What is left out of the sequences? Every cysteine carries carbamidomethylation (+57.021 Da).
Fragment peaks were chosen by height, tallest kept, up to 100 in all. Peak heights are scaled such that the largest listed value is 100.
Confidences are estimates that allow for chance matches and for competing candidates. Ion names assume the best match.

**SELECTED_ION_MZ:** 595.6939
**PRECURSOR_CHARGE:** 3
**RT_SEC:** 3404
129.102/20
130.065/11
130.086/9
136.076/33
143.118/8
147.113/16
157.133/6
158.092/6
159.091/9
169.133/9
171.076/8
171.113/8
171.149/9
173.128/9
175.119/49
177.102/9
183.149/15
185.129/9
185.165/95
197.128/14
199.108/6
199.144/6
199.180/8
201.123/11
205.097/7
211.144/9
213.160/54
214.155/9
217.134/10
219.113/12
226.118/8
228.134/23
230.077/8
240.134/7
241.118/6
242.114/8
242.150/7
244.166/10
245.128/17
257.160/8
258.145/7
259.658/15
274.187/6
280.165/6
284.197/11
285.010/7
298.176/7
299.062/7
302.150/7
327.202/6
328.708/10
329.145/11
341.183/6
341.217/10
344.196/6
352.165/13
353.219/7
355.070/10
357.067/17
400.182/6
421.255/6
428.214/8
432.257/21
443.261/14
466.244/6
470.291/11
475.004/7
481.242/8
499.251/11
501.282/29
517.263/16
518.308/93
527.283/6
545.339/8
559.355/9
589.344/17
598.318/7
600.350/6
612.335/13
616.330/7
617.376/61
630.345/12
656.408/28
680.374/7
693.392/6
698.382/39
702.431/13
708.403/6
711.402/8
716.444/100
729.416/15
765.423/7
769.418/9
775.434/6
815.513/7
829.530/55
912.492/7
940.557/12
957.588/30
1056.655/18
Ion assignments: y1 +R (175.119), y2 +V (274.187), y3 +F (421.255), y4 +P (518.308), y4++ (259.658), y5 +V (617.376), y6 +V (716.444), y7 +I (829.530), y8 +Q (957.588), y9 +V (1056.655), b2 +VI (213.160), b3 +A (284.197), b7 (630.345), b8 +V (729.416), y1-NH3 (158.092), y2-NH3 (257.160), y4-NH3 (501.282), y5-NH3 (600.350), y8-NH3 (940.557), b4-H2O (353.219), b7-H2O (612.335), b8-H2O (711.402), a2 (185.165), internal AV-CO (143.118), internal IA-CO (157.133), internal VP-CO (169.133), internal AV (171.113), internal VV-CO (171.149), internal IA (185.129), internal VP (197.128), internal VV (199.144), internal QI-CO (214.155), internal PF-CO (217.134), internal VQ (228.134), internal SAV-H2O (240.134), internal QI (242.150), internal PF (245.128), internal SAV (258.145), internal VVQ (327.202), internal VQI (341.217), internal VPF (344.196)
Candidate sequences: {"VIASTSAVVQIVVPFVR": "very strong, 99%"}
Molecular formula: C83H141N21O22; Matched intensity: 58%; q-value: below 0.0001; Protein match: PEP-utilising enzyme (VSAL_I1726, B6EN01); Protein positions: 150-166; Protein's organism: Aliivibrio salmonicida; Observed mass: 1784.060 Da

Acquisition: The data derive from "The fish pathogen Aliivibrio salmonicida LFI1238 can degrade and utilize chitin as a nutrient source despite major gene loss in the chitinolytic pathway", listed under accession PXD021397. The sample analysed here came from Aliivibrio salmonicida LFI1238. Conditions of this sample: strain: LFI1238; medium: minimal medium with 1% beta-chitin as sole carbon source; time: mid-exponential phase. Protein digestion was performed with trypsin. The spectra come from Q Exactive, and fragmentation was by HCD.